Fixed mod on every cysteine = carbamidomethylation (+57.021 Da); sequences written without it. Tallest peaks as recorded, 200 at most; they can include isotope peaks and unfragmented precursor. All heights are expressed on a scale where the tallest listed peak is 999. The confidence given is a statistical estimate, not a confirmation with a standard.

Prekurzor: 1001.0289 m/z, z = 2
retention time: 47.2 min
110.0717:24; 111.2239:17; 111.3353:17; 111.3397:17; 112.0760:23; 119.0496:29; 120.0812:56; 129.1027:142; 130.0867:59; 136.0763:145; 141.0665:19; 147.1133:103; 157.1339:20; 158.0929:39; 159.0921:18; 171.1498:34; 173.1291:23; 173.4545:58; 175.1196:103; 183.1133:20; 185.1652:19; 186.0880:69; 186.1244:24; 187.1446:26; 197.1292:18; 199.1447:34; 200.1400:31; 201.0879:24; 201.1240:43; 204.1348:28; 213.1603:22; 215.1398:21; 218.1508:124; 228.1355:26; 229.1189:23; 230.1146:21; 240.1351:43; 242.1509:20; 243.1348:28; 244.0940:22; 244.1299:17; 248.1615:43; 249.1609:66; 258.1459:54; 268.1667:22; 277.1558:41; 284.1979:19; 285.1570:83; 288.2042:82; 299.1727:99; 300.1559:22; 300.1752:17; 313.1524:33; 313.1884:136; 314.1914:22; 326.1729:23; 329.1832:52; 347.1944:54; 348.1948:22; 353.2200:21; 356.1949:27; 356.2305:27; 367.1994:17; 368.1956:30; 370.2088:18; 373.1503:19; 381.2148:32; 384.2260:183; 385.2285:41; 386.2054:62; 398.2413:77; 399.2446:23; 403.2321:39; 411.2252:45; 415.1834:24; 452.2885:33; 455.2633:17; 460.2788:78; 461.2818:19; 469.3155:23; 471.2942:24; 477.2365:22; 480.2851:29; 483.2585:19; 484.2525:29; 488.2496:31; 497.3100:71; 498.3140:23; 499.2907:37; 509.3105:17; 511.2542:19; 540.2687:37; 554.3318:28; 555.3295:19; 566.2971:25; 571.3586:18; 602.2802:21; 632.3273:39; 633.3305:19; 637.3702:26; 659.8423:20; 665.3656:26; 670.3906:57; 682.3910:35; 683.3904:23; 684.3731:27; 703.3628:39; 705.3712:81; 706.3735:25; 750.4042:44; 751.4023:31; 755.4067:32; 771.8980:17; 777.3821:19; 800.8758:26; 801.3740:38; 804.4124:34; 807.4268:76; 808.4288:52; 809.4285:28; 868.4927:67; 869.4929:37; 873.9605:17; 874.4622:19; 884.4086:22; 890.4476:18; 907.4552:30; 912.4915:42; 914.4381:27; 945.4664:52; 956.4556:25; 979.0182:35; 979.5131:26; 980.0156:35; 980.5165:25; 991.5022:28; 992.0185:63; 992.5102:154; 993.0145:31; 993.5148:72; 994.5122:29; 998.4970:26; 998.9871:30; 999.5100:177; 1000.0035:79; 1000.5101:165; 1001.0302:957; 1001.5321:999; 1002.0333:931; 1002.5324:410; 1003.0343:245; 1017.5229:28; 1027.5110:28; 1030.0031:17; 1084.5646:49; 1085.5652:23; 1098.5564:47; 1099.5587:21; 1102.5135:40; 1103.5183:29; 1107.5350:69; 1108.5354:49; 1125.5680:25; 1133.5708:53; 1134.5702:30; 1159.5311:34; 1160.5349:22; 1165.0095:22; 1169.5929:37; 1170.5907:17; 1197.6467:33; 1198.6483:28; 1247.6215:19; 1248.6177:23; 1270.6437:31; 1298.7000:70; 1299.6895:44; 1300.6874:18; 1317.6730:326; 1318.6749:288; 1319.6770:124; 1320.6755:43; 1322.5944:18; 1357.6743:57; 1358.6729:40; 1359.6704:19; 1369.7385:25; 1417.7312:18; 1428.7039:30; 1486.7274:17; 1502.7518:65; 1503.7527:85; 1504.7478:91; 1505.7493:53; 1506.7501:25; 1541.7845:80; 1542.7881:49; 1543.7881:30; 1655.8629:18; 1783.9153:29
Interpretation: TRETPVAISELTAGDIEAK
Confidence in the match: 99%
Formula: C85H145N23O32; Intensity explained: 45%; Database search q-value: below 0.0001; Precursor neutral mass: 2000.043 Da
Ions assigned: 1001.5321 -> parent^2 M+1, 1001.0302 -> parent^2, 1002.0333 -> parent^2 M+2, 1002.5324 -> parent^2 M+3, 992.5102 -> parent-17^2, 129.1027 -> y_1-18, 218.1508 -> y_2, 147.1133 -> y_1, 705.3712 -> b_14-17^2, 1541.7845 -> b_15, 460.2788 -> y_4, 993.5148 -> parent-17^2 M+2, 1298.7000 -> b_12, 868.4927 -> b_8, 992.0185 -> parent-18^2, 130.0867 -> y_1-17, 347.1944 -> y_3, 1133.5708 -> y_11, 329.1832 -> y_3-18, 1542.7881 -> b_15 M+1, 1084.5646 -> b_10, 201.1240 -> y_2-17, 632.3273 -> y_6, 703.3628 -> y_7, 869.4929 -> b_8 M+1, 804.4124 -> y_8, 1197.6467 -> b_11, 755.4067 -> b_7, 488.2496 -> b_4, 200.1400 -> y_2-18, 993.0145 -> parent-17^2 M+1, 1543.7881 -> b_15 M+2, 1134.5702 -> y_11 M+1, 484.2525 -> int RETP, 1783.9153 -> b_17, 1198.6483 -> b_11 M+1, 684.3731 -> b_6, 1369.7385 -> b_13, 415.1834 -> int GDIE, 1085.5652 -> b_10 M+1, 244.0940 -> int AGD, 348.1948 -> y_3 M+1, 268.1667 -> int PVA, 230.1146 -> int TAG, 461.2818 -> y_4 M+1, 284.1979 -> int VAI, 633.3305 -> y_6 M+1
Likely also present: VVNALGQPIDGQGPIEYTK (2+), giving 199.1447 -> b_2, 248.1615 -> y_2, 313.1884 -> b_3, 384.2260 -> b_4, 411.2252 -> y_3, 497.3100 -> b_5, 540.2687 -> y_4, 554.3318 -> b_6, 682.3910 -> b_7, 750.4042 -> y_6, 807.4268 -> y_7, 1107.5350 -> y_10, 1317.6730 -> y_12, 1502.7518 -> y_14

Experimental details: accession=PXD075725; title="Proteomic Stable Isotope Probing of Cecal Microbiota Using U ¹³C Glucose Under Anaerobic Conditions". Sample details: organism: mouse cecal microbiota; treatment: 100% U-13C glucose labelling; medium: deoxygenated M9 medium with 0.3 g/L sodium thioglycolate; setting: anaerobic incubation. The digest was prepared with trypsin. Instrument and fragmentation method: Orbitrap Fusion Lumos, HCD.